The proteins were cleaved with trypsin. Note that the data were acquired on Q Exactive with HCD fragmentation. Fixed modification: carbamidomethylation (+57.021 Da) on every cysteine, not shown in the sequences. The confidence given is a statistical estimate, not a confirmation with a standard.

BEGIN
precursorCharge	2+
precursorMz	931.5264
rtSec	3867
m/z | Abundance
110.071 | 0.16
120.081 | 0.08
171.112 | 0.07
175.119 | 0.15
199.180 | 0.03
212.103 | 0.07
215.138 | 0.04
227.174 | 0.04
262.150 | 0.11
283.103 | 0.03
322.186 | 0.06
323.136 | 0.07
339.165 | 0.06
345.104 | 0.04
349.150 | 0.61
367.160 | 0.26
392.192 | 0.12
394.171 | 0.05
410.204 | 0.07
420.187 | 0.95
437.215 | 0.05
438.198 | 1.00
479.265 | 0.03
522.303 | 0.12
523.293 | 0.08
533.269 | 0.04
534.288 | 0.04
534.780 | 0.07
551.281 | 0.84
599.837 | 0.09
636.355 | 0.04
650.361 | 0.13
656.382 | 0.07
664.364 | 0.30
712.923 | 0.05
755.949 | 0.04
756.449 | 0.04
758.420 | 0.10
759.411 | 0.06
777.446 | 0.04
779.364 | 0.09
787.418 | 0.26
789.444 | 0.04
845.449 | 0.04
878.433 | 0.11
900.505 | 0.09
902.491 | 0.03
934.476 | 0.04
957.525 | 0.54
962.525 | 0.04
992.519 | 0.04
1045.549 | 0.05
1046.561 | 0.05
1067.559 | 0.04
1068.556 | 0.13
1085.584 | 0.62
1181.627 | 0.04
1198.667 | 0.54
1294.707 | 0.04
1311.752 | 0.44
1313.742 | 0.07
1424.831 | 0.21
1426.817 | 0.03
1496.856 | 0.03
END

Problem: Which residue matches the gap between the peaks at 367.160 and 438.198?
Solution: The two peaks differ by 71.038; this matches alanine (A), residue mass 71.037.

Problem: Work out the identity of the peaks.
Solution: 175.119 -> y1; 322.186 -> y2; 522.303 -> y4; 650.361 -> y5; 787.418 -> y6; 900.505 -> y7; 957.525 -> y8; 479.265 -> y8^2+; 1085.584 -> y9; 1198.667 -> y10; 599.837 -> y10^2+; 1311.752 -> y11; 656.382 -> y11^2+; 1424.831 -> y12; 712.923 -> y12^2+; 367.160 -> b4; 438.198 -> b5; 551.281 -> b6; 664.364 -> b7; 777.446 -> b8; 962.525 -> b10; 1068.556 -> y9-NH3; 534.288 -> y9-H2O^2+; 534.780 -> y9-NH3^2+; 349.150 -> b4-H2O; 420.187 -> b5-H2O; 533.269 -> b6-H2O; 339.165 -> a4; 410.204 -> a5; 171.112 -> internal GL; 199.180 -> internal LL-CO; 227.174 -> internal LL; 110.071 -> Imm-H; 120.081 -> Imm-F

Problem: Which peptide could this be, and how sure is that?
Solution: (pyro)-QGPTALLIQGLHQSLFR
Confidence: good

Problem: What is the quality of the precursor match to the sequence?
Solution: The expected m/z is 931.5178, making the error +9.2 ppm.

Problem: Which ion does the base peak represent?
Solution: You are looking at b5 at m/z 438.198, which corresponds to the first 5 residues (QGPTA), charge 1+.

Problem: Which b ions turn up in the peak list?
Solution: b4, b5, b6, b7, b8 and b10.